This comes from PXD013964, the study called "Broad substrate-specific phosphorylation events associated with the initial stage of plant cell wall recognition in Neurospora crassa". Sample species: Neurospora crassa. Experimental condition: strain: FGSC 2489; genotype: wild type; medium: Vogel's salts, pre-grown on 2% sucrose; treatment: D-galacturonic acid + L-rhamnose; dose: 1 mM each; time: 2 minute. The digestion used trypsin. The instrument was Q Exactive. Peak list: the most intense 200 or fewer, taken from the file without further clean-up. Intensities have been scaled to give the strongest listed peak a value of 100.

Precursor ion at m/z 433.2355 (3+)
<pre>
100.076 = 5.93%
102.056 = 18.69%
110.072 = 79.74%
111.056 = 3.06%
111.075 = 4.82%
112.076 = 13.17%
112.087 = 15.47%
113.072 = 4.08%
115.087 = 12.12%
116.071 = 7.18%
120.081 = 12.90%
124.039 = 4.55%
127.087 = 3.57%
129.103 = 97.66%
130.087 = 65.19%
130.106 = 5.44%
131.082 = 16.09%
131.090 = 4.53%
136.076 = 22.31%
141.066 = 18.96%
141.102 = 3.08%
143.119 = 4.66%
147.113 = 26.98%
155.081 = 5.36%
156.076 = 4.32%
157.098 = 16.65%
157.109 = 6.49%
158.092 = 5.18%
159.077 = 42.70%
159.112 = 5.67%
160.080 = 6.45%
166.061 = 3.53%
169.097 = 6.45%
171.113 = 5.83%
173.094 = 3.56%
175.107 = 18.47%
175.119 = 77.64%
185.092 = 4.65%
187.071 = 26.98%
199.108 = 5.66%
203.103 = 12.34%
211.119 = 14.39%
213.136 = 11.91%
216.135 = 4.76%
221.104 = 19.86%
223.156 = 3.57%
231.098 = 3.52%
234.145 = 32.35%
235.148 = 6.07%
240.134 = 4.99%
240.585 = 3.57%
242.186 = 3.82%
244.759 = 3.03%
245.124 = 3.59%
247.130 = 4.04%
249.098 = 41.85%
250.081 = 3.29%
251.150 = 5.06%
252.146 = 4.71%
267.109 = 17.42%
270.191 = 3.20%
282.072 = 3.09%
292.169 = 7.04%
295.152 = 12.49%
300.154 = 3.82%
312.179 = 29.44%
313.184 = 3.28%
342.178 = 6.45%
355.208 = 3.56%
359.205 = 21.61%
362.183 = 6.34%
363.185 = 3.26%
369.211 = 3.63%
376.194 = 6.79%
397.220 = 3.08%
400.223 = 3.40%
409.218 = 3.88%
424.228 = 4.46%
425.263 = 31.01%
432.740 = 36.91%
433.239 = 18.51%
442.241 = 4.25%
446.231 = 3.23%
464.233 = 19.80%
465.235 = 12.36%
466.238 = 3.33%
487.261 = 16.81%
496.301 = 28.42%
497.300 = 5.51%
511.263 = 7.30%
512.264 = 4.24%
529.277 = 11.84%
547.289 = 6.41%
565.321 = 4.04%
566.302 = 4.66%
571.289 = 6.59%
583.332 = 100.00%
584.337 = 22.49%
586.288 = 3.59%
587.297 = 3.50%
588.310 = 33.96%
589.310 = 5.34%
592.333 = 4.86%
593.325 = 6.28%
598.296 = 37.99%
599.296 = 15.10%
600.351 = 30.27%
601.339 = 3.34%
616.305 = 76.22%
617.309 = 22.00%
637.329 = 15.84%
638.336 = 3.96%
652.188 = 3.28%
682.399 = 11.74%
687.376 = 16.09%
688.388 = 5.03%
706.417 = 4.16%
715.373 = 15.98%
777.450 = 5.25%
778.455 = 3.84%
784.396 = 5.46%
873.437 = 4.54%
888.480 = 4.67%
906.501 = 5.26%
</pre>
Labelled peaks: y1 +R (175.12); y2 +H (312.18); y3 +L (425.26); y3^2 (213.14); y4 +A (496.30); y5 +S (583.33); y5^2 (292.17); y6 +V (682.40); b3 +RPT (355.21); b4 +S (442.24); b5 +S (529.28); b6 +S (616.31); b7 +V (715.37); b9 +SA (873.44); y1-18 (157.11); y1-17 (158.09); y2-17 (295.15); y5-18 (565.32); y5-17 (566.30); b4-18 (424.23); b5-18 (511.26); b6-18 (598.30); b8-18 (784.40); a6 (588.31); a7 (687.38); precursor^3 (433.24); int SALH (409.22); imm. H (110.07); imm. R-17 (112.09); imm. H M+1 (111.08); y2 M+1 (313.18); y4 M+1 (497.30); b5-18 M+1 (512.26); y5 M+1 (584.34); a6 M+1 (589.31); b6-18 M+1 (599.30); b6 M+1 (617.31)
Likeliest peptide: RPTSSSVSALHR (99%)
PTMs: none | Formula: C53H92N20O18 | Precursor mass error: -4.0 ppm | Share of listed intensity explained: 44% | Bonds covered: 9 of 11 | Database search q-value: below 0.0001 | Organism: Neurospora crassa | Neutral mass: 1296.685 Da